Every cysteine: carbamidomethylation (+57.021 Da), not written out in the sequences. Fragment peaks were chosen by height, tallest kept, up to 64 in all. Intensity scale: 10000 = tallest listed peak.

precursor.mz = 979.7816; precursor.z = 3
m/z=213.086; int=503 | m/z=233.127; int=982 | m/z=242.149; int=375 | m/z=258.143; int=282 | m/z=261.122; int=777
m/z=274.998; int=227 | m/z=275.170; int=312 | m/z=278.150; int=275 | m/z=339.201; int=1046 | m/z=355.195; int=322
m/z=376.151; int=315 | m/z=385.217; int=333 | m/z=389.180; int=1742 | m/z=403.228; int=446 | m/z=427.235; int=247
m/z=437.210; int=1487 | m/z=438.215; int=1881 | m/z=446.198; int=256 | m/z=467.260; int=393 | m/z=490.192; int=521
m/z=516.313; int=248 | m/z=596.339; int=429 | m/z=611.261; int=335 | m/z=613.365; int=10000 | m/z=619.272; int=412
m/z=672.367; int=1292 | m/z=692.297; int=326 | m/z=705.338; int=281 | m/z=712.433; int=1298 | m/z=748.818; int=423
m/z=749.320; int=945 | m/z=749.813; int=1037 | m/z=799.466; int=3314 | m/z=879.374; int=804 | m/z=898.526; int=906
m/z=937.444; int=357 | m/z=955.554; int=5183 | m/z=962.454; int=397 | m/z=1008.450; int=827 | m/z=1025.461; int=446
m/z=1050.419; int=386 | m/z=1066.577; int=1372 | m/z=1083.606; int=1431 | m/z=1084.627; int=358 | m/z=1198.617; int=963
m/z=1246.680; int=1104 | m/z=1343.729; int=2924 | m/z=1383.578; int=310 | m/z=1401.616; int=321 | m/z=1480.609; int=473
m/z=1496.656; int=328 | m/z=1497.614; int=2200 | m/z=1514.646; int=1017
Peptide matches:
  QQAHKEESS(ph)PDYNPYQGVSVPLQQK (tentative, 60%)
  QQAHKEES(ph)SPDYNPYQGVSVPLQQK (speculative, 20%)
  QQAHKEESSPDY(ph)NPYQGVSVPLQQK (speculative, 10%)
Annotated peaks for the leading candidate:
mz,ion
213.086,int. PD
233.127,int. PY-CO
242.149,int. LQ
258.143,y2-NH3
261.122,int. PY
275.170,y2
339.201,int. PLQ
376.151,int. PDY
385.217,y3-H2O
389.180,int. PYQ
403.228,y3
467.260,int. PLQQ
490.192,int. PDYN
516.313,y4
596.339,y5-NH3
613.365,y5
672.367,y12 2+
712.433,y6
748.818,b13-H3PO4 2+
799.466,y7
898.526,y8
955.554,y9
1066.577,y10-NH3
1083.606,y10
1246.680,y11
1343.729,y12

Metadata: The study covers Macaca mulatta and Rattus norvegicus. Sample conditions: material: dorsolateral prefrontal cortex; time: 15.5 years of age; age group: young; extract: heat-stable fraction, total lysate (unenriched). Digestion of the proteins employed trypsin. Analysis was carried out on Q Exactive.